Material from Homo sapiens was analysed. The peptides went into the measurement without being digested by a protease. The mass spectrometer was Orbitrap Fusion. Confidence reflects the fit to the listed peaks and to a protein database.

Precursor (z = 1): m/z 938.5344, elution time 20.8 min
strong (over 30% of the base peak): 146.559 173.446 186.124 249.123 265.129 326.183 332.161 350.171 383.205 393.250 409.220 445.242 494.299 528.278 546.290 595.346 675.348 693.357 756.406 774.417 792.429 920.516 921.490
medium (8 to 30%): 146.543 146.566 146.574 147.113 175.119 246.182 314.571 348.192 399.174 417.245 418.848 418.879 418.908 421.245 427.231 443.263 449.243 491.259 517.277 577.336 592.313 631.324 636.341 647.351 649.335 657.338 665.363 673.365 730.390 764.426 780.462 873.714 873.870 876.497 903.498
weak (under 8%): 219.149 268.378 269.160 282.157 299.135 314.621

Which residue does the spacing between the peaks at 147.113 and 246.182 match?
Spacing 99.069 -> valine (V), residue mass 99.068.

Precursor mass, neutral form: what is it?
937.527 Da, found by subtracting 1.00728 from the m/z and multiplying the difference by 1.

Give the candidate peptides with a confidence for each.
GTGKTTFVK - confident

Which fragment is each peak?
y1 (147.113), y2 (246.182), y3 (393.250), y4 (494.299), y5 (595.346), y7 (780.462), b5 (445.242), b6 (546.290), b7 (693.357), b8 (792.429), y5-H2O (577.336), b4-H2O (326.183), b5-H2O (427.231), b6-H2O (528.278), b7-H2O (675.348), b8-H2O (774.417), a5 (417.245), a7 (665.363), a8 (764.426), parent-H2O (920.516), internal GK (186.124), internal TF (249.123), internal TTF-H2O (332.161), internal TFV (348.192), internal TTF (350.171), internal TTFV (449.243)

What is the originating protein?
GTP-binding nuclear protein Ran (RAN, P62826), residues 20 to 28.

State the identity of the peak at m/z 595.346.
m/z 595.346 corresponds to y5, i.e. the last 5 residues (TTFVK), charge 1+.